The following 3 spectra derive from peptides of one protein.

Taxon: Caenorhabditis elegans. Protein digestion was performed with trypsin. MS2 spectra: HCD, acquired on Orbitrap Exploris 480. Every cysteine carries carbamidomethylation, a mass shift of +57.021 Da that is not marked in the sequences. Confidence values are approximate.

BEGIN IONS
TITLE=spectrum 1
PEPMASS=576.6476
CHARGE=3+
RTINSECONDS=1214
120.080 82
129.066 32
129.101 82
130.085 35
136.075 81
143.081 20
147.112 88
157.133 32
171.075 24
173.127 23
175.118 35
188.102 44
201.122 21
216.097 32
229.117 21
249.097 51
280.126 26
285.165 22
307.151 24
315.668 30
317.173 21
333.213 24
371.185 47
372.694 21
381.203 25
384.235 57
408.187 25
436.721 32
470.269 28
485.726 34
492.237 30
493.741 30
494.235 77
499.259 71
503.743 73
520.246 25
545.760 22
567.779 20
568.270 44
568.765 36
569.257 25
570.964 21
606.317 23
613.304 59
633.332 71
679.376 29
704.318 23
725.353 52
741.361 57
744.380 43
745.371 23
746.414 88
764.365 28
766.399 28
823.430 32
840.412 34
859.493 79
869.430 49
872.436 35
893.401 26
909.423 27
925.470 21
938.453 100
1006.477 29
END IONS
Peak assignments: {"129.101": "y1-H2O", "130.085": "y1-NH3", "136.075": "imm. Y", "147.112": "y1", "285.165": "b2", "307.151": "b5(2+)", "317.173": "y5(2+)", "333.213": "y3", "371.185": "b6(2+)", "384.235": "b3", "470.269": "y4", "499.259": "b4", "570.964": "prec-NH3(3+)", "606.317": "y10-H2O(2+)", "613.304": "b5", "633.332": "y5", "741.361": "b6", "746.414": "y6", "859.493": "y7", "869.430": "b7"}
Shortlist:
- RQVDNQQLLYHSVK: 90%

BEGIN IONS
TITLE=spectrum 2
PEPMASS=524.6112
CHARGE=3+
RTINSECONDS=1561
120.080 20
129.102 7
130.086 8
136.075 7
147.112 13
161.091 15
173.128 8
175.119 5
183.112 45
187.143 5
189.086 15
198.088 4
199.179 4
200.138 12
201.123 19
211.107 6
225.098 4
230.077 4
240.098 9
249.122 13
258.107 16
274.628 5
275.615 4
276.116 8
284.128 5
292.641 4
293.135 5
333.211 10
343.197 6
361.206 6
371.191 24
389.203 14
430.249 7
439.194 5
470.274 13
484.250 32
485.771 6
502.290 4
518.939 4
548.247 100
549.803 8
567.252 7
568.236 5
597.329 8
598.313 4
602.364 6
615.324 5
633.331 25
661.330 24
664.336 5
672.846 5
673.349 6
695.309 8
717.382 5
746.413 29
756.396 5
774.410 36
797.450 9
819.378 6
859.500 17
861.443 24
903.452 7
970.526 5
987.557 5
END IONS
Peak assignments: {"129.102": "y1-H2O", "130.086": "y1-NH3", "136.075": "imm. Y", "147.112": "y1", "200.138": "a2", "211.107": "b2-NH3", "333.211": "y3", "430.249": "y7(2+)", "439.194": "b4-H2O", "470.274": "y4", "484.250": "internal-NQQL", "485.771": "y8-NH3(2+)", "518.939": "prec-NH3(3+)", "549.803": "y9-NH3(2+)", "567.252": "b5-H2O", "568.236": "b5-NH3", "615.324": "y10(2+)", "633.331": "y5", "664.336": "y11-NH3(2+)", "672.846": "y11(2+)", "673.349": "y11(2+) M+1", "695.309": "b6-H2O", "746.413": "y6", "859.500": "y7", "970.526": "y8-NH3", "987.557": "y8"}
Shortlist:
- QVDNQQLLYHSVK: 99%

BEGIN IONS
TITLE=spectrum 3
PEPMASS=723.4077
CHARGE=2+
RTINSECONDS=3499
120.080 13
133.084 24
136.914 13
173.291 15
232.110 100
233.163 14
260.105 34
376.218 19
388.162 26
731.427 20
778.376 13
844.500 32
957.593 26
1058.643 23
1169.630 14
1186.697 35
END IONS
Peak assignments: {"232.110": "a2", "260.105": "b2", "376.218": "y3", "388.162": "b3", "731.427": "y6", "957.593": "y8", "1058.643": "y9", "1186.697": "y10"}
Shortlist:
- CVQTLLELIQTK: 99%

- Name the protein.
  AP complex subunit beta (apb-1, Q9N4F3).

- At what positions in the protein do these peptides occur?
  CVQTLLELIQTK (388-399), RQVDNQQLLYHSVK (898-911), QVDNQQLLYHSVK (899-911).

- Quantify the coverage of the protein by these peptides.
  The peptides cover 26 of the 955 residues, i.e. 3%.